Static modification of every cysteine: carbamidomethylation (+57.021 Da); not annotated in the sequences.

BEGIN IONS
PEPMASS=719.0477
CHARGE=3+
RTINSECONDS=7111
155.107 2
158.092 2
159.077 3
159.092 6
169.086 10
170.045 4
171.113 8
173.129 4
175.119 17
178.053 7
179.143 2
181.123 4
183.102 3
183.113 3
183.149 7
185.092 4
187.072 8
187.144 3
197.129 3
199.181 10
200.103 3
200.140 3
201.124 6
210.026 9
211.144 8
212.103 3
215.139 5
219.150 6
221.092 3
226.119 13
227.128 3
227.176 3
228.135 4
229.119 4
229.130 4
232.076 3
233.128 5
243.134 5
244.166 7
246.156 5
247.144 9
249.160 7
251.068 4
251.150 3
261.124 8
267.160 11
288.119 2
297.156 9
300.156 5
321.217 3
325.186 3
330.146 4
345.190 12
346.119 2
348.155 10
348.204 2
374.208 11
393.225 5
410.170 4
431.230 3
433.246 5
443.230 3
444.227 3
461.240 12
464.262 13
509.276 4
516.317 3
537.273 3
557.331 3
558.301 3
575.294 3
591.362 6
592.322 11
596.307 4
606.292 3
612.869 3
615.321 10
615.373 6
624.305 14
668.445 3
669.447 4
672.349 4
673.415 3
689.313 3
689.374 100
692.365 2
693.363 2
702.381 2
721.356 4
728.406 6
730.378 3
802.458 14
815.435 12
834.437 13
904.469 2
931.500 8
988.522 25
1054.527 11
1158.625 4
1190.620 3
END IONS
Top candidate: SPYLYPLYGLGELPQAFAR [fairly confident]
Modifications: none
Theoretical neutral mass: 2154.1150 Da
Mass error: +2.9 ppm
Cleavages seen: 17 of 18
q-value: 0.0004
Precursor neutral mass: 2154.121 Da
Stretches of unproven order: S1-P2
Fragment matches:
mz,ion
158.092,y1-NH3
159.077,internal-GE-CO
171.113,internal-GL
175.119,y1
183.149,internal-PL-CO
185.092,b2
187.072,internal-GE
200.103,internal-QA
211.144,internal-PL
215.139,internal-EL-CO
221.092,internal-YG
226.119,internal-PQ
228.135,internal-GLG
229.130,y2-NH3
233.128,internal-PY-CO
243.134,internal-EL
246.156,y2
261.124,internal-PY
297.156,internal-PQA
300.156,internal-LGE
330.146,b3-H2O
345.190,y6^2
348.155,b3
374.208,internal-PYL
393.225,y3
431.230,internal-PLYG
433.246,a4
443.230,b4-H2O
444.227,internal-PQAF
461.240,b4
464.262,y4
537.273,internal-PYLY
575.294,y5-NH3
592.322,y5
596.307,a5
606.292,b5-H2O
624.305,b5
672.349,y6-NH3
689.374,y6
693.363,a6
721.356,b6
802.458,y7
834.437,b7
931.500,y8
988.522,y9
1054.527,b9
1158.625,y11

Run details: Coral tissue and skeleton crushed, sonicated in 6 M urea, reduced (TCEP), alkylated (IAA), trypsin digested, C18 desalted with PRTC standard; 90 min 5–35% acetonitrile gradient on 40 cm C18 column, Q Exactive HF, DDA. Sample conditions: organism: Montipora capitata; material: coral tissue and skeletal matrix. The peptides come from proteins digested with trypsin. The data were collected using HCD fragmentation.